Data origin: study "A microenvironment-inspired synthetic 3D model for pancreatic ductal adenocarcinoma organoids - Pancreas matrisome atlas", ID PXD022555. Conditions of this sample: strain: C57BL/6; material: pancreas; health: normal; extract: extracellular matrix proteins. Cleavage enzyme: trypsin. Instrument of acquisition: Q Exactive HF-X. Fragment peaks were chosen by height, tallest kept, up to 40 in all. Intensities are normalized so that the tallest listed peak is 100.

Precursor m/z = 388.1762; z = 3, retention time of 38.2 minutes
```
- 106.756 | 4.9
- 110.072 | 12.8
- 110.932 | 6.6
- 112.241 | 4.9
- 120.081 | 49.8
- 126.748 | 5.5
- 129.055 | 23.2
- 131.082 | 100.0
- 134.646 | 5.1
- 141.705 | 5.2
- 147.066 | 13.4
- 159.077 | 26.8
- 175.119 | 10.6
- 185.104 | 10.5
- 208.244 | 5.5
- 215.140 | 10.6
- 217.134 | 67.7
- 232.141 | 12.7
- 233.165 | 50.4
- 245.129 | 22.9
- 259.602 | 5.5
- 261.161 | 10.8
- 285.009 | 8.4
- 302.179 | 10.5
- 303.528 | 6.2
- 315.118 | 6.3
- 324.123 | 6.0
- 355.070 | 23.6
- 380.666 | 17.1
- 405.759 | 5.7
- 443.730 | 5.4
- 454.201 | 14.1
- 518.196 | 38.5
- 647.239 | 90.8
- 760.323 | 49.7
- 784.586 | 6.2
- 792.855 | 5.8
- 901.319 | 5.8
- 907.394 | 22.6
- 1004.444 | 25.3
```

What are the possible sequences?
SAPFIEC[+45.9877]HGR - 0.98

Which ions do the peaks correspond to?
175.119: y1, 232.141: y2, 185.104: y3^2+, 518.196: y4, 259.602: y4^2+, 647.239: y5, 324.123: y5^2+, 760.323: y6, 380.666: y6^2+, 907.394: y7, 454.201: y7^2+, 1004.444: y8, 159.077: b2, 315.118: y5-H2O^2+, 131.082: a2, 217.134: internal PF-CO, 233.165: internal FI-CO, 245.129: internal PF, 261.161: internal FI, 110.072: immonium H, 120.081: immonium F

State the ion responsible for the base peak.
m/z 131.082: a2, the first 2 residues (SA), charge 1+, minus CO.

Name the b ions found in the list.
b2.

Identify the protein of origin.
Collagen alpha-1(IV) chain (Col4a1, P02463), residues 1610 to 1619 (shared; other genes: 1).

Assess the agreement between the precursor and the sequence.
The error is +0.7 ppm relative to the theoretical m/z of 388.1759.